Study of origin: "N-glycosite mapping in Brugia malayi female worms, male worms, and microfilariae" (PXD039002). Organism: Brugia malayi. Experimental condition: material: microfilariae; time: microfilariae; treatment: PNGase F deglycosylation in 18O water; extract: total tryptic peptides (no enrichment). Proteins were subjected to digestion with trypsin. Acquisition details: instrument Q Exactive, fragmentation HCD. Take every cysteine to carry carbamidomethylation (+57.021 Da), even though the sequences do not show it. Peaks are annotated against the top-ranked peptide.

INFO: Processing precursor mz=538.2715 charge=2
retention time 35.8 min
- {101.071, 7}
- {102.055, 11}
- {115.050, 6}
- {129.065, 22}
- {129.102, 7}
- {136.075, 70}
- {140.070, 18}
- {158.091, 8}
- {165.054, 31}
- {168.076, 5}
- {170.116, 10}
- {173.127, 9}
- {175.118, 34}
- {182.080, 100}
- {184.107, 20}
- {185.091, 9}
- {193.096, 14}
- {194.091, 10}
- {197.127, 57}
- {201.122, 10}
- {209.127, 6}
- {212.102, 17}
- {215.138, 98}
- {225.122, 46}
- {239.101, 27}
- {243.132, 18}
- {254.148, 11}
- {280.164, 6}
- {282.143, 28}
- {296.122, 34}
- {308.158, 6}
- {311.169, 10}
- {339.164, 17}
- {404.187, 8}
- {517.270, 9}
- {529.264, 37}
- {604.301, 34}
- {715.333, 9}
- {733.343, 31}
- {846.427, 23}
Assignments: a1 at 101.071; imm. E at 102.055; y1-NH3 at 158.091; y1 at 175.118; b2-H2O at 212.102; y3 at 404.187; y4 at 517.270; precursor-H2O^2 at 529.264; y5 at 604.301; y6-H2O at 715.333; y6 at 733.343; y7 at 846.427
Assignment: QTIESLNDR
Assignment confidence: 99%
Competing matches: none found
PTMs: none; Calculated mass: 1074.5306 Da; Precursor error: -2.0 ppm; Matched intensity: 24%; Bond coverage: 6 of 8